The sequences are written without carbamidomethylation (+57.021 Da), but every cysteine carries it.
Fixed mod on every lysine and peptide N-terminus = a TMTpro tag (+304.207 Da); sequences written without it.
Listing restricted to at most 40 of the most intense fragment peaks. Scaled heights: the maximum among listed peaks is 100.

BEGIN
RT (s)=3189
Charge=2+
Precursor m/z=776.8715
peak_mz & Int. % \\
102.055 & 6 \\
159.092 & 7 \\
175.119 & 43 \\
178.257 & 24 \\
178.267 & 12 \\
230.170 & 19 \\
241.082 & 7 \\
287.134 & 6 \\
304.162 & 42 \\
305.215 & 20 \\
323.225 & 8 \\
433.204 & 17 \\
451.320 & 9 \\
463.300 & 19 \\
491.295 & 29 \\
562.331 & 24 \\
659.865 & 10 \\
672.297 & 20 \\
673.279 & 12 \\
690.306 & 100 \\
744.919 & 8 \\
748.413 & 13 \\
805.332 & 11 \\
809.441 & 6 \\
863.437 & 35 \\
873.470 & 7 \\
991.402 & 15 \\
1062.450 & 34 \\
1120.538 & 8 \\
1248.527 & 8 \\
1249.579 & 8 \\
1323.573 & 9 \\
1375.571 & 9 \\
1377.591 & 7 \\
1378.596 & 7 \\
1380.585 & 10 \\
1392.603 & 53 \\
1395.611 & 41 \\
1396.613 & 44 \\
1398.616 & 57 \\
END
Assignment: WAWDQEEER (confidence 0.99)
Modified residues: only the fixed ones; Elemental formula: C63[13C]7H98N16[15N]2O22; Calculated monoisotopic mass: 1551.7279 Da; Mass error: +0.4 ppm; Backbone bonds with an ion: 7 of 8; Protein's organism: Mus musculus; Order not shown by the fragments: Q5-E6
Fragment matches: {"y5": 690.306, "y1": 175.119, "y2": 304.162, "b4": 863.437, "y8": 1062.450, "b1": 491.295, "b2": 562.331, "y5-H2O": 672.297, "whole tag": 305.215, "a1": 463.300, "y3": 433.204, "b3": 748.413, "y5-NH3": 673.279, "y6": 805.332, "b7": 1249.579, "b6": 1120.538, "immonium W": 159.092, "y2-NH3": 287.134, "immonium E": 102.055}

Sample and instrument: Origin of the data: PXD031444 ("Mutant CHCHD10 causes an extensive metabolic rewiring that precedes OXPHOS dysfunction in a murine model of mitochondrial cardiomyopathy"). Species of origin: Mus musculus. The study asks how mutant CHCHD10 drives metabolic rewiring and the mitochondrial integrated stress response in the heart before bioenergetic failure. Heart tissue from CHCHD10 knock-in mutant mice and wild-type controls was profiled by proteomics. The digesting enzyme was trypsin. Data were collected with HCD fragmentation on Orbitrap Fusion Lumos.